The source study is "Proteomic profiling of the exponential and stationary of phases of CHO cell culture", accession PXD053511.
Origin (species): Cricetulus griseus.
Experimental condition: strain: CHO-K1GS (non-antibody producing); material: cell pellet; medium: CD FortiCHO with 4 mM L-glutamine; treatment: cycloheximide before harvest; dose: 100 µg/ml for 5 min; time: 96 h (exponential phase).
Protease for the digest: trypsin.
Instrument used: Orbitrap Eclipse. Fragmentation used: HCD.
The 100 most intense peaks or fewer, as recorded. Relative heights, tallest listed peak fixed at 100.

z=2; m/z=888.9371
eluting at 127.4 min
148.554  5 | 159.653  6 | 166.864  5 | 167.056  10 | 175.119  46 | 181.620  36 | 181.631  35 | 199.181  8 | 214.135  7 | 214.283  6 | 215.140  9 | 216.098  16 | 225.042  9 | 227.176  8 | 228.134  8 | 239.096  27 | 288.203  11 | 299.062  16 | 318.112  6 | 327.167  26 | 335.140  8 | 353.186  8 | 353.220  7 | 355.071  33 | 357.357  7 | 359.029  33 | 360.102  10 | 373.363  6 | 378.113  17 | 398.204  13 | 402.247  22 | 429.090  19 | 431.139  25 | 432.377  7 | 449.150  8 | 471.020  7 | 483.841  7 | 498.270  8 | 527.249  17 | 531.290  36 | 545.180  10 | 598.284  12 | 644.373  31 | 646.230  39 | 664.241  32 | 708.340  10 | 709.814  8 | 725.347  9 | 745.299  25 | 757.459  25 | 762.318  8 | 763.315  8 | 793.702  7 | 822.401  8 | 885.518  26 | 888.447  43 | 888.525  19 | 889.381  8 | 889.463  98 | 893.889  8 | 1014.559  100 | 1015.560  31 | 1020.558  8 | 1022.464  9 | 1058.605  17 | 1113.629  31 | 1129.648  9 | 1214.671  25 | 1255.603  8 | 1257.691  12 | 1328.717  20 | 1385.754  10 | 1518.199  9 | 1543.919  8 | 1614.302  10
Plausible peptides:
#1 C[+39.9949]FSANTVEQIIENLR	more likely than not, 70%
#2 something unlisted	less likely, 30%
Peak annotations: y1 175.12, y2 288.20, y3 402.25, y4 531.29, y5 644.37, y6 757.46, y7 885.52, y8 1014.56, y9 1113.63, y10 1214.67, y11 1328.72, b3 378.11, b4 449.15, b6 664.24, b3-18 360.10, b4-18 431.14, b5-18 545.18, b6-18 646.23, b7-18 745.30, internal II-28 199.18, internal NT 216.10, internal II 227.18, internal NL 228.13, y8 iso1 1015.56